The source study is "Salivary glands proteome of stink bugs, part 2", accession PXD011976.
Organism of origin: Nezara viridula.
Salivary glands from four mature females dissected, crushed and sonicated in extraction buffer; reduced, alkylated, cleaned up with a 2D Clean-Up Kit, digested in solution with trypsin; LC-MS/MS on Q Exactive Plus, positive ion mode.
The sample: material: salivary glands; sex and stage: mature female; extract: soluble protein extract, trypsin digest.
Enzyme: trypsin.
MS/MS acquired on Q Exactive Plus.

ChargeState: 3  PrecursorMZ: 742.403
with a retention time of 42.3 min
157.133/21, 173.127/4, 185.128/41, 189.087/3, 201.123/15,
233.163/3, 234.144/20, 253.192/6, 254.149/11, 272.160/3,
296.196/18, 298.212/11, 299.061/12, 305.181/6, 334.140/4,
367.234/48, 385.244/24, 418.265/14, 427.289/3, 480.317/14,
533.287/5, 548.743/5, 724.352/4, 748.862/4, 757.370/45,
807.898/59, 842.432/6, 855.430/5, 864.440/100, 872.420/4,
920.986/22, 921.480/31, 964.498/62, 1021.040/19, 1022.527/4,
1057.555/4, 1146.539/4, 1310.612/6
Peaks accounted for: 157.133 a2; 185.128 b2; 201.123 y4-17^2+; 234.144 y2; 254.149 int(ALS-18); 272.160 int(ALS); 298.212 b3; 305.181 y3; 367.234 b4-18; 385.244 b4; 418.265 y4; 427.289 int(LSII); 480.317 b5-18; 533.287 y5; 748.862 y13-17^2+; 757.370 y13^2+; 807.898 y14^2+; 855.430 y15-18^2+; 864.440 y15^2+; 920.986 y16^2+; 921.480 y16^2+ isotope; 964.498 y17^2+; 1021.040 y18^2+; 1146.539 y10
Candidate peptides:
#1 LALSIITPNRPQC[Carbamidomethyl]LDDLASK, near certain
Mods: carbamidomethylation on C13
Molecular formula: C96H165N27O31S
Calculated monoisotopic mass: 2224.1886 Da
Matched intensity: 88%
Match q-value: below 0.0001
Protein match: Uncharacterized protein (NEZAVI_LOCUS6972, A0A9P0H7W1)
Location: 247-266
Taxon: Nezara viridula